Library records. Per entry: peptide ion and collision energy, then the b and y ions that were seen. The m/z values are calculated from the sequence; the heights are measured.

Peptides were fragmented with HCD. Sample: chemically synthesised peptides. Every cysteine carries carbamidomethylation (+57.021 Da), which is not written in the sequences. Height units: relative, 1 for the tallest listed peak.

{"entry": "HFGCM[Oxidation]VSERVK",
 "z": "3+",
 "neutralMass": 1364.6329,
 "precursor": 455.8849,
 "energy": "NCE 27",
 "peaks": [
  {"MZ": 147.113, "I": 0.06, "annotation": "y1"},
  {"MZ": 201.645, "I": 0.04, "annotation": "y3^2"},
  {"MZ": 246.181, "I": 0.02, "annotation": "y2"},
  {"MZ": 251.597, "I": 0.07, "annotation": "b4^2"},
  {"MZ": 285.135, "I": 0.11, "annotation": "b2"},
  {"MZ": 309.682, "I": 0.10, "annotation": "y5^2"},
  {"MZ": 325.115, "I": 0.13, "annotation": "b5^2"},
  {"MZ": 342.156, "I": 0.01, "annotation": "b3"},
  {"MZ": 359.216, "I": 0.03, "annotation": "y6^2"},
  {"MZ": 402.282, "I": 0.05, "annotation": "y3"},
  {"MZ": 418.165, "I": 0.03, "annotation": "b7^2"},
  {"MZ": 432.734, "I": 0.02, "annotation": "y7^2"},
  {"MZ": 502.187, "I": 0.33, "annotation": "b4"},
  {"MZ": 512.749, "I": 0.03, "annotation": "y8^2"},
  {"MZ": 531.325, "I": 0.17, "annotation": "y4"},
  {"MZ": 541.260, "I": 0.16, "annotation": "y9^2"},
  {"MZ": 560.737, "I": 0.08, "annotation": "b9^2"},
  {"MZ": 610.271, "I": 0.05, "annotation": "b10^2"},
  {"MZ": 614.794, "I": 0.28, "annotation": "y10^2"},
  {"MZ": 618.357, "I": 1.00, "annotation": "y5"},
  {"MZ": 649.222, "I": 0.28, "annotation": "b5"},
  {"MZ": 717.425, "I": 0.23, "annotation": "y6"},
  {"MZ": 748.291, "I": 0.03, "annotation": "b6"},
  {"MZ": 864.461, "I": 0.02, "annotation": "y7"}
]}

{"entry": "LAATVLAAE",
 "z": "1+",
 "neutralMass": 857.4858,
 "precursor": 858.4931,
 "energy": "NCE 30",
 "peaks": [
  {"MZ": 148.060, "I": 0.07, "annotation": "y1"},
  {"MZ": 185.128, "I": 0.30, "annotation": "b2"},
  {"MZ": 219.098, "I": 0.19, "annotation": "y2"},
  {"MZ": 256.166, "I": 0.39, "annotation": "b3"},
  {"MZ": 290.135, "I": 0.09, "annotation": "y3"},
  {"MZ": 357.213, "I": 0.49, "annotation": "b4"},
  {"MZ": 403.219, "I": 0.12, "annotation": "y4"},
  {"MZ": 456.282, "I": 1.00, "annotation": "b5"},
  {"MZ": 569.366, "I": 0.28, "annotation": "b6"},
  {"MZ": 640.403, "I": 0.18, "annotation": "b7"},
  {"MZ": 711.440, "I": 0.06, "annotation": "b8"}
]}

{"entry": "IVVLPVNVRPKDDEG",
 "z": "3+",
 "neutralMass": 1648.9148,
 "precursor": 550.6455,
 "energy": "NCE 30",
 "peaks": [
  {"MZ": 213.160, "I": 0.32, "annotation": "b2"},
  {"MZ": 312.228, "I": 0.07, "annotation": "b3"},
  {"MZ": 515.252, "I": 0.01, "annotation": "y9^2"},
  {"MZ": 564.786, "I": 0.02, "annotation": "y10^2"},
  {"MZ": 613.312, "I": 1.00, "annotation": "y11^2"},
  {"MZ": 660.284, "I": 0.03, "annotation": "y6"},
  {"MZ": 669.854, "I": 0.21, "annotation": "y12^2"},
  {"MZ": 719.388, "I": 0.15, "annotation": "y13^2"},
  {"MZ": 768.923, "I": 0.03, "annotation": "y14^2"},
  {"MZ": 816.385, "I": 0.02, "annotation": "y7"},
  {"MZ": 1029.496, "I": 0.05, "annotation": "y9"},
  {"MZ": 1128.564, "I": 0.02, "annotation": "y10"},
  {"MZ": 1225.617, "I": 0.11, "annotation": "y11"}
]}

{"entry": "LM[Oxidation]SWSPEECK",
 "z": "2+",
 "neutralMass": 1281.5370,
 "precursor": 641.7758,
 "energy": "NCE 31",
 "peaks": [
  {"MZ": 147.113, "I": 0.05, "annotation": "y1"},
  {"MZ": 261.127, "I": 0.46, "annotation": "b2"},
  {"MZ": 307.143, "I": 0.29, "annotation": "y2"},
  {"MZ": 348.159, "I": 0.16, "annotation": "b3"},
  {"MZ": 436.186, "I": 0.13, "annotation": "y3"},
  {"MZ": 565.229, "I": 0.05, "annotation": "y4"},
  {"MZ": 585.234, "I": 0.06, "annotation": "y9^2"},
  {"MZ": 662.281, "I": 0.82, "annotation": "y5"},
  {"MZ": 749.313, "I": 0.66, "annotation": "y6"},
  {"MZ": 935.393, "I": 0.25, "annotation": "y7"},
  {"MZ": 1022.425, "I": 1.00, "annotation": "y8"},
  {"MZ": 1169.460, "I": 0.05, "annotation": "y9"}
]}

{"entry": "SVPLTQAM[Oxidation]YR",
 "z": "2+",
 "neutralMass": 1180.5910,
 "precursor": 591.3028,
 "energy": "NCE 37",
 "peaks": [
  {"MZ": 175.119, "I": 0.12, "annotation": "y1"},
  {"MZ": 187.108, "I": 0.13, "annotation": "b2"},
  {"MZ": 284.160, "I": 0.03, "annotation": "b3"},
  {"MZ": 338.182, "I": 0.06, "annotation": "y2"},
  {"MZ": 393.184, "I": 0.04, "annotation": "y6^2"},
  {"MZ": 485.218, "I": 0.06, "annotation": "y3"},
  {"MZ": 498.253, "I": 0.22, "annotation": "y8^2"},
  {"MZ": 556.255, "I": 0.23, "annotation": "y4"},
  {"MZ": 684.313, "I": 0.24, "annotation": "y5"},
  {"MZ": 785.361, "I": 1.00, "annotation": "y6"},
  {"MZ": 898.445, "I": 0.34, "annotation": "y7"},
  {"MZ": 995.498, "I": 0.20, "annotation": "y8"}
]}

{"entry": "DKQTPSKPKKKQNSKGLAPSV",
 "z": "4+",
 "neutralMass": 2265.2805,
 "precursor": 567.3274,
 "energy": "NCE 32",
 "peaks": [
  {"MZ": 118.086, "I": 0.36, "annotation": "y1"},
  {"MZ": 205.118, "I": 0.21, "annotation": "y2"},
  {"MZ": 244.129, "I": 0.28, "annotation": "b2"},
  {"MZ": 302.171, "I": 0.75, "annotation": "y3"},
  {"MZ": 372.188, "I": 0.21, "annotation": "b3"},
  {"MZ": 373.208, "I": 0.04, "annotation": "y4"},
  {"MZ": 473.235, "I": 0.11, "annotation": "b4"},
  {"MZ": 494.631, "I": 0.06, "annotation": "y14^3"},
  {"MZ": 505.785, "I": 0.06, "annotation": "b9^2"},
  {"MZ": 598.691, "I": 0.15, "annotation": "y17^3"},
  {"MZ": 632.034, "I": 0.11, "annotation": "b17^3"},
  {"MZ": 632.374, "I": 0.28, "annotation": "y18^3"},
  {"MZ": 655.713, "I": 1.00, "annotation": "b18^3"},
  {"MZ": 675.060, "I": 0.13, "annotation": "y19^3"},
  {"MZ": 688.064, "I": 0.08, "annotation": "b19^3"},
  {"MZ": 717.074, "I": 0.47, "annotation": "b20^3"},
  {"MZ": 741.444, "I": 0.30, "annotation": "y14^2"},
  {"MZ": 785.415, "I": 0.06, "annotation": "b7"},
  {"MZ": 862.494, "I": 0.09, "annotation": "b15^2"},
  {"MZ": 897.533, "I": 0.09, "annotation": "y17^2"}
]}

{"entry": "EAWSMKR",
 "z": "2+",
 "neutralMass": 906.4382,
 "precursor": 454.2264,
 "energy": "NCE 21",
 "peaks": [
  {"MZ": 175.119, "I": 0.26, "annotation": "y1"},
  {"MZ": 201.087, "I": 0.19, "annotation": "b2"},
  {"MZ": 261.147, "I": 0.03, "annotation": "y4^2"},
  {"MZ": 303.214, "I": 0.12, "annotation": "y2"},
  {"MZ": 354.187, "I": 1.00, "annotation": "y5^2"},
  {"MZ": 387.166, "I": 0.07, "annotation": "b3"},
  {"MZ": 389.705, "I": 0.46, "annotation": "y6^2"},
  {"MZ": 434.254, "I": 0.20, "annotation": "y3"},
  {"MZ": 474.198, "I": 0.03, "annotation": "b4"},
  {"MZ": 521.286, "I": 0.74, "annotation": "y4"},
  {"MZ": 707.366, "I": 0.58, "annotation": "y5"},
  {"MZ": 778.403, "I": 0.04, "annotation": "y6"}
]}

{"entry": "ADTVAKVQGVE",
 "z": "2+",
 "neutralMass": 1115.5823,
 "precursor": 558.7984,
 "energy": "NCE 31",
 "peaks": [
  {"MZ": 148.060, "I": 0.85, "annotation": "y1"},
  {"MZ": 187.071, "I": 0.28, "annotation": "b2"},
  {"MZ": 247.129, "I": 0.14, "annotation": "y2"},
  {"MZ": 288.119, "I": 0.41, "annotation": "b3"},
  {"MZ": 304.150, "I": 0.08, "annotation": "y3"},
  {"MZ": 387.187, "I": 0.10, "annotation": "b4"},
  {"MZ": 432.209, "I": 0.15, "annotation": "y4"},
  {"MZ": 435.738, "I": 0.05, "annotation": "b9^2"},
  {"MZ": 458.225, "I": 0.09, "annotation": "b5"},
  {"MZ": 531.277, "I": 0.07, "annotation": "y5"},
  {"MZ": 586.320, "I": 0.04, "annotation": "b6"},
  {"MZ": 659.372, "I": 0.25, "annotation": "y6"},
  {"MZ": 685.388, "I": 0.16, "annotation": "b7"},
  {"MZ": 730.409, "I": 1.00, "annotation": "y7"},
  {"MZ": 813.446, "I": 0.14, "annotation": "b8"},
  {"MZ": 829.478, "I": 0.25, "annotation": "y8"},
  {"MZ": 870.468, "I": 0.38, "annotation": "b9"},
  {"MZ": 930.525, "I": 0.12, "annotation": "y9"},
  {"MZ": 969.536, "I": 0.12, "annotation": "b10"}
]}

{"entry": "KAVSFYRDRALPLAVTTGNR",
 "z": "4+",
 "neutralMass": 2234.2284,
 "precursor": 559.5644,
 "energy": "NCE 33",
 "peaks": [
  {"MZ": 175.119, "I": 0.15, "annotation": "y1"},
  {"MZ": 200.139, "I": 0.02, "annotation": "b2"},
  {"MZ": 224.119, "I": 0.03, "annotation": "y4^2"},
  {"MZ": 274.643, "I": 0.05, "annotation": "y5^2"},
  {"MZ": 289.162, "I": 0.03, "annotation": "y2"},
  {"MZ": 346.183, "I": 0.26, "annotation": "y3"},
  {"MZ": 436.579, "I": 0.01, "annotation": "b11^3"},
  {"MZ": 447.231, "I": 0.50, "annotation": "y4"},
  {"MZ": 464.764, "I": 0.02, "annotation": "y9^2"},
  {"MZ": 468.930, "I": 0.05, "annotation": "b12^3"},
  {"MZ": 506.624, "I": 0.09, "annotation": "b13^3"},
  {"MZ": 521.306, "I": 0.02, "annotation": "y10^2"},
  {"MZ": 530.303, "I": 0.16, "annotation": "b14^3"},
  {"MZ": 548.279, "I": 0.92, "annotation": "y5"},
  {"MZ": 617.339, "I": 0.01, "annotation": "y16^3"},
  {"MZ": 634.875, "I": 0.05, "annotation": "y12^2"},
  {"MZ": 646.350, "I": 0.17, "annotation": "y17^3"},
  {"MZ": 647.347, "I": 0.23, "annotation": "y6"},
  {"MZ": 654.365, "I": 0.04, "annotation": "b11^2"},
  {"MZ": 679.373, "I": 0.39, "annotation": "y18^3"},
  {"MZ": 692.389, "I": 0.02, "annotation": "y13^2"},
  {"MZ": 703.052, "I": 1.00, "annotation": "y19^3"},
  {"MZ": 718.384, "I": 0.13, "annotation": "y7"},
  {"MZ": 759.433, "I": 0.16, "annotation": "b13^2"},
  {"MZ": 794.952, "I": 0.55, "annotation": "b14^2"},
  {"MZ": 831.468, "I": 0.06, "annotation": "y8"},
  {"MZ": 844.486, "I": 0.09, "annotation": "b15^2"},
  {"MZ": 928.521, "I": 0.03, "annotation": "y9"},
  {"MZ": 967.500, "I": 0.01, "annotation": "b8"}
]}

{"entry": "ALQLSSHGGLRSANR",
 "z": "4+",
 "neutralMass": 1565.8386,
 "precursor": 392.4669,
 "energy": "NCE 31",
 "peaks": [
  {"MZ": 175.119, "I": 0.10, "annotation": "y1"},
  {"MZ": 185.128, "I": 0.09, "annotation": "b2"},
  {"MZ": 313.187, "I": 0.02, "annotation": "b3"},
  {"MZ": 323.178, "I": 0.19, "annotation": "y9^3"},
  {"MZ": 352.188, "I": 0.11, "annotation": "y10^3"},
  {"MZ": 360.199, "I": 0.02, "annotation": "y3"},
  {"MZ": 369.201, "I": 0.02, "annotation": "b7^2"},
  {"MZ": 381.199, "I": 0.17, "annotation": "y11^3"},
  {"MZ": 387.222, "I": 0.05, "annotation": "y7^2"},
  {"MZ": 397.711, "I": 0.01, "annotation": "b8^2"},
  {"MZ": 415.733, "I": 0.43, "annotation": "y8^2"},
  {"MZ": 418.894, "I": 0.07, "annotation": "y12^3"},
  {"MZ": 426.222, "I": 0.02, "annotation": "b9^2"},
  {"MZ": 447.231, "I": 0.06, "annotation": "y4"},
  {"MZ": 482.764, "I": 0.01, "annotation": "b10^2"},
  {"MZ": 484.263, "I": 0.28, "annotation": "y9^2"},
  {"MZ": 527.779, "I": 0.26, "annotation": "y10^2"},
  {"MZ": 571.295, "I": 1.00, "annotation": "y11^2"},
  {"MZ": 627.837, "I": 0.22, "annotation": "y12^2"},
  {"MZ": 691.866, "I": 0.02, "annotation": "y13^2"}
]}

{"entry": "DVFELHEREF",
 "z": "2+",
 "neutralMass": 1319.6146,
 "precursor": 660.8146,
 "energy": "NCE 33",
 "peaks": [
  {"MZ": 166.086, "I": 0.07, "annotation": "y1"},
  {"MZ": 215.103, "I": 0.71, "annotation": "b2"},
  {"MZ": 295.129, "I": 0.01, "annotation": "y2"},
  {"MZ": 359.169, "I": 0.40, "annotation": "y5^2"},
  {"MZ": 362.171, "I": 0.41, "annotation": "b3"},
  {"MZ": 415.711, "I": 0.30, "annotation": "y6^2"},
  {"MZ": 451.230, "I": 0.31, "annotation": "y3"},
  {"MZ": 480.233, "I": 0.25, "annotation": "y7^2"},
  {"MZ": 491.214, "I": 0.26, "annotation": "b4"},
  {"MZ": 513.754, "I": 0.07, "annotation": "b8^2"},
  {"MZ": 553.767, "I": 0.72, "annotation": "y8^2"},
  {"MZ": 578.275, "I": 0.07, "annotation": "b9^2"},
  {"MZ": 580.273, "I": 0.50, "annotation": "y4"},
  {"MZ": 603.301, "I": 0.08, "annotation": "y9^2"},
  {"MZ": 604.298, "I": 0.03, "annotation": "b5"},
  {"MZ": 717.331, "I": 1.00, "annotation": "y5"},
  {"MZ": 741.357, "I": 0.04, "annotation": "b6"},
  {"MZ": 830.416, "I": 0.63, "annotation": "y6"},
  {"MZ": 870.399, "I": 0.02, "annotation": "b7"},
  {"MZ": 959.458, "I": 0.48, "annotation": "y7"},
  {"MZ": 1026.500, "I": 0.01, "annotation": "b8"},
  {"MZ": 1106.526, "I": 0.40, "annotation": "y8"}
]}